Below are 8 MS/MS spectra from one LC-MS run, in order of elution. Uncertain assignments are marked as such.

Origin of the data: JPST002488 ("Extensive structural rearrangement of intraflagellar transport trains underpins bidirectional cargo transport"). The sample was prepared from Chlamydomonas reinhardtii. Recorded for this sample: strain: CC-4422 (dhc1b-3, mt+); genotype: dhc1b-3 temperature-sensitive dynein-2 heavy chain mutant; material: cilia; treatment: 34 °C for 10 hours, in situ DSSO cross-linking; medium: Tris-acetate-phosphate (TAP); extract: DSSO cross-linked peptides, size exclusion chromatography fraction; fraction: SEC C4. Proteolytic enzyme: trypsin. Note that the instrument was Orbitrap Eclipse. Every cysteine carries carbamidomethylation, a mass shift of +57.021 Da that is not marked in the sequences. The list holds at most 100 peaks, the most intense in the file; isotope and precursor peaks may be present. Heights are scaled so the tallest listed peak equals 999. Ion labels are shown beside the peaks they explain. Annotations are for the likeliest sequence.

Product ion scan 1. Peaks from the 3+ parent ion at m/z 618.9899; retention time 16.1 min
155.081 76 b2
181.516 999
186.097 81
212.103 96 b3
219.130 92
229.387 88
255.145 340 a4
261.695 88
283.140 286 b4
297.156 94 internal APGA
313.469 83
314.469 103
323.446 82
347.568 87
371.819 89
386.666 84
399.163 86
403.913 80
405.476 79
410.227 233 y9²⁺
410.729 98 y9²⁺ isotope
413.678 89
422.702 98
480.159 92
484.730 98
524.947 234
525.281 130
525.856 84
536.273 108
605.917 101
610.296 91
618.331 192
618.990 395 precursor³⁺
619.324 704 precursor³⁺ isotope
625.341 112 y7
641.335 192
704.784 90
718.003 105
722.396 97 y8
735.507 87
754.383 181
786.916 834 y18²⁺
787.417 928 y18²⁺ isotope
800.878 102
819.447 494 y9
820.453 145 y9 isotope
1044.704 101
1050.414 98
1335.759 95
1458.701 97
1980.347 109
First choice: GPGAPGAAASNGKPPPGPAAGR (high)
Elemental formula: C79H127N27O25; Explained intensity: 51%

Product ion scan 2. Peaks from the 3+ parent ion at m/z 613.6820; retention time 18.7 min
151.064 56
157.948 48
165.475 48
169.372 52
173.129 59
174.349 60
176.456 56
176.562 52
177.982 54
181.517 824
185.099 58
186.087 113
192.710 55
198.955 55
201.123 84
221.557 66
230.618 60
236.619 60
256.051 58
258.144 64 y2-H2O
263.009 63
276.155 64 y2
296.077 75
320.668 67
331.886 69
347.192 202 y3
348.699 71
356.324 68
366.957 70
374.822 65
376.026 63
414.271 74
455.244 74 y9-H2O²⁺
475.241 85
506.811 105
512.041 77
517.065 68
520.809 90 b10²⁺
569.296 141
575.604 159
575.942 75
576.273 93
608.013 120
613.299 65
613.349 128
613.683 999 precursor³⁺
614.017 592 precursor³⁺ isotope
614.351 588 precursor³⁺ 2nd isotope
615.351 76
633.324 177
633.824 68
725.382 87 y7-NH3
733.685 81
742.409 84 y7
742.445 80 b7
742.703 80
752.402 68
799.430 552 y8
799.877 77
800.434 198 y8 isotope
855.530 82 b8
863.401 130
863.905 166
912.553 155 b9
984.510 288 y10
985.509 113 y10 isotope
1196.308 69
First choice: KKVEAVSLGQGQGPIAEK (high)
Elemental formula: C80H139N23O26; Explained intensity: 48%

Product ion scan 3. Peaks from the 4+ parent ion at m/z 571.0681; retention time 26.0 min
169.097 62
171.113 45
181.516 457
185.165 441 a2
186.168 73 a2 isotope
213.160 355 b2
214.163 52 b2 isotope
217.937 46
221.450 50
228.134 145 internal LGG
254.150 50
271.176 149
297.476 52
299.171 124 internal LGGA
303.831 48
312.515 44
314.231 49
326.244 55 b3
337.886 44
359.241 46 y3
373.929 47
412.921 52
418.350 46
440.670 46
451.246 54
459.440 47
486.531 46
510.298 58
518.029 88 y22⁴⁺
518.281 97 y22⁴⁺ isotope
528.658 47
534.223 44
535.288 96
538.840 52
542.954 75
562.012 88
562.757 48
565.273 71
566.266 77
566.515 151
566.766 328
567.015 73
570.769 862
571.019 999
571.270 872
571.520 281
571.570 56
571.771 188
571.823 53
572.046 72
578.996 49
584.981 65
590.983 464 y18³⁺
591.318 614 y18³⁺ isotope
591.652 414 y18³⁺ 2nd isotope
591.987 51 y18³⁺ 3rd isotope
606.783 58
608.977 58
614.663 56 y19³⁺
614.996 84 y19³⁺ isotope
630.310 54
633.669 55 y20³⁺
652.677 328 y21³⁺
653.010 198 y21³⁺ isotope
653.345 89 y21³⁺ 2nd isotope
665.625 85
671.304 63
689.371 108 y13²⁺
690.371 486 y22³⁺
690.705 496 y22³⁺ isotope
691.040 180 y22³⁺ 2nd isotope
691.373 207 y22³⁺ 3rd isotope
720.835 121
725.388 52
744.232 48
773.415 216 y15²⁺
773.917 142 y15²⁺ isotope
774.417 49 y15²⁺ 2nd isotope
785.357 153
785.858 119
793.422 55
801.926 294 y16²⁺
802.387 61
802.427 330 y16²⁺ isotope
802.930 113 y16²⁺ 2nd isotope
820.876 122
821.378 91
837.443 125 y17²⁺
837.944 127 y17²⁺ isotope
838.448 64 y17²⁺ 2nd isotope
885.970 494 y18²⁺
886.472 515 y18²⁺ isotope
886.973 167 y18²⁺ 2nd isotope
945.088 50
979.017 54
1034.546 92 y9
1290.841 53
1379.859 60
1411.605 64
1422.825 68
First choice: LVLGGAPAGPAGTGKTETTKDLAR (high)
Elemental formula: C98H169N29O33; Explained intensity: 51%

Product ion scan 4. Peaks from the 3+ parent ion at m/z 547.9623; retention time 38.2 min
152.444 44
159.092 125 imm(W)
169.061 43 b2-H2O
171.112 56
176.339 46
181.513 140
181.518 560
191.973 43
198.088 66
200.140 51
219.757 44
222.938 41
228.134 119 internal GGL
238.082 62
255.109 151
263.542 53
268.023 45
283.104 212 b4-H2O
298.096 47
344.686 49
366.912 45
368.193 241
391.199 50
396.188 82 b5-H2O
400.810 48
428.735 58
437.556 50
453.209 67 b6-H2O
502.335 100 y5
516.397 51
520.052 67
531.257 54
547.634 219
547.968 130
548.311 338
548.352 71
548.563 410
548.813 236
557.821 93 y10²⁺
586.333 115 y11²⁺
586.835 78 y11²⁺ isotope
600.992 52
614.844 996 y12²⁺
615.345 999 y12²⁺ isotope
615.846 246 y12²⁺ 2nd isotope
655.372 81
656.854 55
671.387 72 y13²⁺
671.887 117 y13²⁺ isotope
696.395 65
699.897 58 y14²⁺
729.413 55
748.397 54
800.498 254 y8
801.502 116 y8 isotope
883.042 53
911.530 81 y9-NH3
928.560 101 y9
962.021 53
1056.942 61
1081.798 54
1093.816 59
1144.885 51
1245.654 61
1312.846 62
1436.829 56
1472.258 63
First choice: EGGGLGGWQGLQGGLKK (very high)
Elemental formula: C72H116N22O22; Explained intensity: 47%

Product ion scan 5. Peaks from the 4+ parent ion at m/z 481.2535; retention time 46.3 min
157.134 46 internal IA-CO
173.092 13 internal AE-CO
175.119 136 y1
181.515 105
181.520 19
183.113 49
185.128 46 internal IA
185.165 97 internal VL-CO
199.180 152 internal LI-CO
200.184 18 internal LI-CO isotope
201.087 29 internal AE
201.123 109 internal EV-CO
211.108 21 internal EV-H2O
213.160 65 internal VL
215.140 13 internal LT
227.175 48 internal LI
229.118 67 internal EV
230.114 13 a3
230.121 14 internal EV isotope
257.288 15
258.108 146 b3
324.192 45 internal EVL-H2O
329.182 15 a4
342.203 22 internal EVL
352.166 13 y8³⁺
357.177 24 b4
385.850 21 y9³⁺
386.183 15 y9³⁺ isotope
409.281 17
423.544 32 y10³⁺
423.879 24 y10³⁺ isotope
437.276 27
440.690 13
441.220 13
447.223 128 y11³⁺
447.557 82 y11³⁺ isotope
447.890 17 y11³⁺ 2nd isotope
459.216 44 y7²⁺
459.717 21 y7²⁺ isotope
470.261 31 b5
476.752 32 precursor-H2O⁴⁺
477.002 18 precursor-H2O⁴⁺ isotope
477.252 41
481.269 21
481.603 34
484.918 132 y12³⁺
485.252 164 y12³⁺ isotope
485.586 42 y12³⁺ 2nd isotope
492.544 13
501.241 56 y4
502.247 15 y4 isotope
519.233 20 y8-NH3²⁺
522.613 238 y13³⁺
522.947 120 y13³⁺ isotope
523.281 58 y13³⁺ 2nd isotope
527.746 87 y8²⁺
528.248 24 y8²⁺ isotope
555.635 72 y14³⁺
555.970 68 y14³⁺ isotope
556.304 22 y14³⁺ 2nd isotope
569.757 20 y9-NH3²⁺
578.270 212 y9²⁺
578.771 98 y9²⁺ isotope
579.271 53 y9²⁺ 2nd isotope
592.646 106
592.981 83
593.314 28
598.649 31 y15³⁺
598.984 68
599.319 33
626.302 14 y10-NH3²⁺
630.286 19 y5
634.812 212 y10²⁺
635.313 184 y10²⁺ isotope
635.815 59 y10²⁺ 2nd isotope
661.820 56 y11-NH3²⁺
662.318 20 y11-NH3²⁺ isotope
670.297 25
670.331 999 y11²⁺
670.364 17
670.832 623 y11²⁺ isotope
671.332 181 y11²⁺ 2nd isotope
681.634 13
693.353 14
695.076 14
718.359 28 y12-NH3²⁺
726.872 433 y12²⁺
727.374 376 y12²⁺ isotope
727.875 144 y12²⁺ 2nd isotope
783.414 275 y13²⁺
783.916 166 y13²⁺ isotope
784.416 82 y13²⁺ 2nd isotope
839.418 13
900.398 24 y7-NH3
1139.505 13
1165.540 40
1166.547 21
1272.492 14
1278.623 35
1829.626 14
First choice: GAEVLIALTHMREPNDR (very high)
Elemental formula: C81H136N26O26S; Explained intensity: 88%

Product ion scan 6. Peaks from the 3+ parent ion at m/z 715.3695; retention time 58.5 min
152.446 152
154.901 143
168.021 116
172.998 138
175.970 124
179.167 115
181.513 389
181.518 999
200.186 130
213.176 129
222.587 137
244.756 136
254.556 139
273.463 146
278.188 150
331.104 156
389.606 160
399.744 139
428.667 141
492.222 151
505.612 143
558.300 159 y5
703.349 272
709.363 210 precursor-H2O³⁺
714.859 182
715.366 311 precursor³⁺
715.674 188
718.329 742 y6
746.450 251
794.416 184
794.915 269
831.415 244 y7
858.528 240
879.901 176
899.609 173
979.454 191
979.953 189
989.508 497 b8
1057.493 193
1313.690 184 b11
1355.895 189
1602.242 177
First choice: GLYYHEIIPNLICGTQPR (low)

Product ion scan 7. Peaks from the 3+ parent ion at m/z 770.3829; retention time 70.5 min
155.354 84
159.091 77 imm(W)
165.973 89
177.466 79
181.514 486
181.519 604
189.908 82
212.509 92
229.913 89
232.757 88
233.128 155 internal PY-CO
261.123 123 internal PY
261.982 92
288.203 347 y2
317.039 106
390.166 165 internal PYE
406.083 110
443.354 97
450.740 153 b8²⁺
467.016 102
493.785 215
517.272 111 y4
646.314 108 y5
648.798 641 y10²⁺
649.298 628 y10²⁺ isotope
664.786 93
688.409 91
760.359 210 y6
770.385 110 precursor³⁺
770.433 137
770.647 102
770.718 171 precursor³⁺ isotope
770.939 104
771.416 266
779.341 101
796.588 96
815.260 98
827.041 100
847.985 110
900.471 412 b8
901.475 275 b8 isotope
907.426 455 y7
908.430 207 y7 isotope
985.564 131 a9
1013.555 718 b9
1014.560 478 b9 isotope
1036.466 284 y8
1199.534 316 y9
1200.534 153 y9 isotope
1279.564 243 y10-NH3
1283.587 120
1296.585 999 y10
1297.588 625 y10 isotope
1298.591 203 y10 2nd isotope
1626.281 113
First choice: KFGPIGWNIPYEFNENDLR (very high)
Elemental formula: C108H153N27O30; Explained intensity: 68%

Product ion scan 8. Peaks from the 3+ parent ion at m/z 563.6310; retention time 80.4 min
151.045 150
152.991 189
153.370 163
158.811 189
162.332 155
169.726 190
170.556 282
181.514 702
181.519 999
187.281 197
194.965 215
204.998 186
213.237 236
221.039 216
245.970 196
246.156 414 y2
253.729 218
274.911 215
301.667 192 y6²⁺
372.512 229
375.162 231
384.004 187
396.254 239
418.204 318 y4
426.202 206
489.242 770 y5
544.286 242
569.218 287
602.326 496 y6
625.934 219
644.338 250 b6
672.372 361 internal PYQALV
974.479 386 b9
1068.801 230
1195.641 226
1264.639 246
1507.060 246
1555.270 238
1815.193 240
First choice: APYQALVCALLAGDAR (high)
Elemental formula: C74H121N21O22S; Explained intensity: 29%